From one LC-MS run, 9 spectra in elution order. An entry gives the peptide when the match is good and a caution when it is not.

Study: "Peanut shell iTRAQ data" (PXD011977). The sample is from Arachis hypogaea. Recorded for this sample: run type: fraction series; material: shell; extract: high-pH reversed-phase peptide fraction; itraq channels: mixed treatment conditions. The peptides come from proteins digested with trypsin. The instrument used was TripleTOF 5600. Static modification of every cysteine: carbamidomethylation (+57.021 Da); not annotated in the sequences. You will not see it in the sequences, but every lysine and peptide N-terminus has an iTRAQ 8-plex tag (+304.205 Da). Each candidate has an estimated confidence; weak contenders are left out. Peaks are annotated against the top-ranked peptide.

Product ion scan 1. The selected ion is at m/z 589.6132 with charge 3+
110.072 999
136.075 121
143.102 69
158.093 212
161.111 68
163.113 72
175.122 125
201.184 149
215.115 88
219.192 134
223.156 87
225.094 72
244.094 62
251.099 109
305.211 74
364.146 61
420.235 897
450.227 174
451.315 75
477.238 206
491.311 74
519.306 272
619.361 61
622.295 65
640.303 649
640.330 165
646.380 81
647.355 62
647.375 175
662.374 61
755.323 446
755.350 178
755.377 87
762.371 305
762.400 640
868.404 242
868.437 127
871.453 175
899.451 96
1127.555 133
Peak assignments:
110.07  immonium H
420.24  b1
640.30  y6
762.40  b4
755.32  y7
519.31  b2
868.40  y8
158.09  y1-NH3
477.24  y5
647.38  b3
871.45  a5
450.23  b5++
1127.56  b7
175.12  y1
136.08  immonium Y
899.45  b5
215.12  y2-NH3
305.21  intact tag
491.31  a2
622.30  y6-H2O
619.36  a3
Hits:
1. DVQDHIDYGTSGR | 0.99

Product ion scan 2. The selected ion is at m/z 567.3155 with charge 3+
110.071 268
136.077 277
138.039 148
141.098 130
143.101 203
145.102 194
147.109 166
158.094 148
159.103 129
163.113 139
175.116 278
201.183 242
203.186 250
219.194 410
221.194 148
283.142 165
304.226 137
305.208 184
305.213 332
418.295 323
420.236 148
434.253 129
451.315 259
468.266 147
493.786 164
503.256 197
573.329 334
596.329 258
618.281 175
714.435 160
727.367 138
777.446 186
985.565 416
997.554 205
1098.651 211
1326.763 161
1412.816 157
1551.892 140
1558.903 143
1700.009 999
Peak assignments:
305.21  intact tag
175.12  y1
997.55  y10
493.79  b6++
714.44  y7
158.09  y1-NH3
434.25  b1
Hits:
1. EIRPDAVVVQGGR | 0.70

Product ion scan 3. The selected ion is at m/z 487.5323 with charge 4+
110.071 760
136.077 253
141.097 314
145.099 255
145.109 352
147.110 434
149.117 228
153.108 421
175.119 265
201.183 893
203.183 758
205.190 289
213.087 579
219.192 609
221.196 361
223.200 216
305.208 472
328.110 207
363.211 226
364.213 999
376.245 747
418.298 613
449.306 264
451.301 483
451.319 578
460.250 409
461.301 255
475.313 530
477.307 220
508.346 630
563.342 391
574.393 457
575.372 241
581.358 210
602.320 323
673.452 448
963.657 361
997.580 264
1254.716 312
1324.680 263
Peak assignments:
418.30  b1
451.32  y1
563.34  b6++
136.08  immonium Y
Hits:
1. LQYLRFIEEK | 0.60
2. LYISFIPAETGK | 0.05

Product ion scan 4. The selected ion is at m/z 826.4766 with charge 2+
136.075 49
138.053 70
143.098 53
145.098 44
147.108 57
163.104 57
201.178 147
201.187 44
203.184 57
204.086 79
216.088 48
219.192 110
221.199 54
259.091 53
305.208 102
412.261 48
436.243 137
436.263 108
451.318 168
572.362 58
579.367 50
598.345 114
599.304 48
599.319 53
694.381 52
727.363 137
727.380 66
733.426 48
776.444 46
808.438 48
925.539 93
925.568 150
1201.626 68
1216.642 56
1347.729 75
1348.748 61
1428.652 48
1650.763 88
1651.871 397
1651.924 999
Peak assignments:
451.32  y1
925.57  y5
1201.63  b7
727.38  b3
599.32  b2
136.08  immonium Y
Hits:
1. MYQPLYTK | 0.90

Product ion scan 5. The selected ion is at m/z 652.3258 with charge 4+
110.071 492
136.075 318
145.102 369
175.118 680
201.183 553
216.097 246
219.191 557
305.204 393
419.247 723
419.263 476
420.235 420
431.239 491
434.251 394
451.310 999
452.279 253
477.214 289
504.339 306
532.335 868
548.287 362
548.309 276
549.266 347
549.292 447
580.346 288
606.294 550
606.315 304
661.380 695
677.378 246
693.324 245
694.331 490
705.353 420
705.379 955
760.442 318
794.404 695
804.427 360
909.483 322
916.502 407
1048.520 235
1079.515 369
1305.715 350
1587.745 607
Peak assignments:
532.34  b2
175.12  y1
1587.75  y13
419.26  b1
504.34  a2
Hits:
1. NIVTSEAPTTDNEDLEELRR | 0.60

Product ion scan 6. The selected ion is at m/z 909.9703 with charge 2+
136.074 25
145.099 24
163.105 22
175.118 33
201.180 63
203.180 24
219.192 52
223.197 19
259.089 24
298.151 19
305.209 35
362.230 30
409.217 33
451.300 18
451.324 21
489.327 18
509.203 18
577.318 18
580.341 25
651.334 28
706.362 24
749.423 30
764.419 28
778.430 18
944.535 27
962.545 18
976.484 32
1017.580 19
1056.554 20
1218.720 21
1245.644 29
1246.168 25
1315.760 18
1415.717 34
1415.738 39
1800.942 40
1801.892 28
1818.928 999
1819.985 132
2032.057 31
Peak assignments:
1818.93  p
305.21  intact tag
409.22  y3
175.12  y1
362.23  b1
651.33  y5
764.42  y6
136.07  immonium Y
706.36  b4
577.32  b3
Hits:
1. GTNEAMFIIEAYR | 0.90

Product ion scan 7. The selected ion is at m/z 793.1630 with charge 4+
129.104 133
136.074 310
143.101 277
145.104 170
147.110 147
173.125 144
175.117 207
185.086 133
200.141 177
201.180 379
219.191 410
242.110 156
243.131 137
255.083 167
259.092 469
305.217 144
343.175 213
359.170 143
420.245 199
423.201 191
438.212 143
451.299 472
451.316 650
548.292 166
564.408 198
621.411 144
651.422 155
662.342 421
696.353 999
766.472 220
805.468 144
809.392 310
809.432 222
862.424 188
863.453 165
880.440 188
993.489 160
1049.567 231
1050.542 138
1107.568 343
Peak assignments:
696.35  b4
451.32  y1
1107.57  b9
136.07  immonium Y
766.47  y4
564.41  y2
862.42  b6-H2O
880.44  b6
242.11  int. PSG
651.42  y3
359.17  int. LMN
1050.54  b8
Hits:
1. YGGNPSLGGIELMNEPSGVNLDSLK | 0.90

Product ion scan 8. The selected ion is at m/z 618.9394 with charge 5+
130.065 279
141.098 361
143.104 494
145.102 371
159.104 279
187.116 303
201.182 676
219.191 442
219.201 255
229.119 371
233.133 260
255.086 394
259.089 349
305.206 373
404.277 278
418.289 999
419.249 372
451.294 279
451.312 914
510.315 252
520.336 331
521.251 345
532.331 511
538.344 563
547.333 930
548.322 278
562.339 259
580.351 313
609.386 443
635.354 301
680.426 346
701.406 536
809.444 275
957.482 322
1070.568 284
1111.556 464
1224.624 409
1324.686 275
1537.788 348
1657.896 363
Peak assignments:
418.29  b1
547.33  b2
451.31  y1
538.34  y2
701.41  b4
609.39  y3
1657.90  b13
680.43  y4
520.34  y2-H2O
809.44  y5
Hits:
1. LEPGPPELPHTANIVVDVVEAASK | 0.90

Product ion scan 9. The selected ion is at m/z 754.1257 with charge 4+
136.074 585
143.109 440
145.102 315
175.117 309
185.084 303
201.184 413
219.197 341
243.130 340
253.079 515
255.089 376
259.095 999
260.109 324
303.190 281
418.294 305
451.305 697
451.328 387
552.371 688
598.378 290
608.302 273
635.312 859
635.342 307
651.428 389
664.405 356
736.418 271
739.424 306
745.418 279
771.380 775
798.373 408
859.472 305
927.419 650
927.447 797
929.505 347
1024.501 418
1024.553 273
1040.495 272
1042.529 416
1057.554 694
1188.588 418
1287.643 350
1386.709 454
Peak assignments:
927.45  b5
1057.55  y10
136.07  immonium Y
1188.59  y11
929.51  y8
243.13  y4-H2O++
175.12  y1
635.34  b3
Hits:
1. SQDYEIGDGTTGVVVMAGALLEQAER | 0.60